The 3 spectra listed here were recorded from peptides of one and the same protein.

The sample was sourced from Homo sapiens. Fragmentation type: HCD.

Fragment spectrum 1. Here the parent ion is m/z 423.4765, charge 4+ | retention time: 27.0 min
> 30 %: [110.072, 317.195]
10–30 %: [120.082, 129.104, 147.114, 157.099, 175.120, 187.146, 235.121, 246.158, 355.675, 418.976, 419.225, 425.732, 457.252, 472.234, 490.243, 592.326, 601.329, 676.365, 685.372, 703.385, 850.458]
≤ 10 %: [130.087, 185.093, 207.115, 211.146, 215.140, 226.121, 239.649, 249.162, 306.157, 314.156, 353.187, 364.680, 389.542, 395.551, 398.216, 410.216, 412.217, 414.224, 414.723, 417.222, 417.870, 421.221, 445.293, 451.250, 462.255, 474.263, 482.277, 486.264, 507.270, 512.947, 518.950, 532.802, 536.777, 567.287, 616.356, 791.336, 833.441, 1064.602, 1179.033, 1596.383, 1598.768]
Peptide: HPSPAHTLFSGN(deam)KALL, 0.90
Identified fragments: 110.072 (imm. H); 120.082 (imm. F); 185.093 (internal PS); 215.140 (internal TL); 235.121 (b2); 306.157 (internal PAH); 314.156 (b6++); 355.675 (b7-H2O++); 364.680 (b7++); 412.217 (b8-H2O++); 417.222 (y8-NH3++); 418.976 (parent-H2O++++); 419.225 (parent-NH3++++); 421.221 (b8++); 425.732 (y8++); 457.252 (y13+++); 472.234 (b5-H2O); 482.277 (y9++); 486.264 (y14+++); 490.243 (b5); 532.802 (y10++); 592.326 (y11-H2O++); 601.329 (y11++); 616.356 (y6); 676.365 (y13-H2O++); 685.372 (y13++); 703.385 (y7); 833.441 (y8-NH3); 850.458 (y8); 1064.602 (y10)

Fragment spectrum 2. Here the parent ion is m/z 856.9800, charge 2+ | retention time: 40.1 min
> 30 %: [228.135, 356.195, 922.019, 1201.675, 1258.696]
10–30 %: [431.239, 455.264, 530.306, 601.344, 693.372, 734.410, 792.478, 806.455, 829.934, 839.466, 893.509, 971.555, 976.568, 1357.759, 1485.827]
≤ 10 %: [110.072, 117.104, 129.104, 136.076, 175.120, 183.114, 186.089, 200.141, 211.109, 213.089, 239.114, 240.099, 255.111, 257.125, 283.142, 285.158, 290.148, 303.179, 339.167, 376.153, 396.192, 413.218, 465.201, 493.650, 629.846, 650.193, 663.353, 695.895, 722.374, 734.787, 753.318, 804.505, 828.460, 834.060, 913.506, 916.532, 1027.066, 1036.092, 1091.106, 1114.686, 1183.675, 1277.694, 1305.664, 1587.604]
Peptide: VQQVGPQGLLYVQQR, 0.99
Identified fragments: 136.076 (imm. Y); 175.120 (y1); 186.089 (internal QG); 200.141 (a2); 211.109 (b2-NH3); 228.135 (b2); 257.125 (internal QQ); 283.142 (internal GPQ); 285.158 (internal QVG); 303.179 (y2); 339.167 (b3-NH3); 356.195 (b3); 413.218 (internal QQVG); 431.239 (y3); 455.264 (b4); 530.306 (y4); 601.344 (y10++); 629.846 (y11++); 693.372 (y5); 806.455 (y6); 976.568 (y8); 1201.675 (y10); 1258.696 (y11); 1357.759 (y12); 1485.827 (y13)

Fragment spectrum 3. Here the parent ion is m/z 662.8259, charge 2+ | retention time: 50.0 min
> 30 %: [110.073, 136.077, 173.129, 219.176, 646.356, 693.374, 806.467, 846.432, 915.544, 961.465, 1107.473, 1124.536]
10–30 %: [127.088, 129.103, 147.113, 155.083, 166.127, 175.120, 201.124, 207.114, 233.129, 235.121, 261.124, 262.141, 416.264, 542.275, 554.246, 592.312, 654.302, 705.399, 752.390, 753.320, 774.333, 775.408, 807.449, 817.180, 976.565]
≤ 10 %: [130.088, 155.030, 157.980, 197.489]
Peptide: SIYDAETEQLR, 0.99
Identified fragments: 136.077 (imm. Y); 173.129 (a2); 175.120 (y1); 201.124 (b2); 416.264 (y3); 646.356 (y5); 775.408 (y6); 846.432 (y7); 961.465 (y8); 1124.536 (y9)

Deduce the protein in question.
Protein N-terminal asparagine amidohydrolase (NTAN1, Q96AB6).

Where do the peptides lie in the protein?
VQQVGPQGLLYVQQR (38-52), SIYDAETEQLR (216-226), HPSPAHTLFSGNKALL (278-293).

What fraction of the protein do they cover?
Covered: 42 of 310 residues = 14%.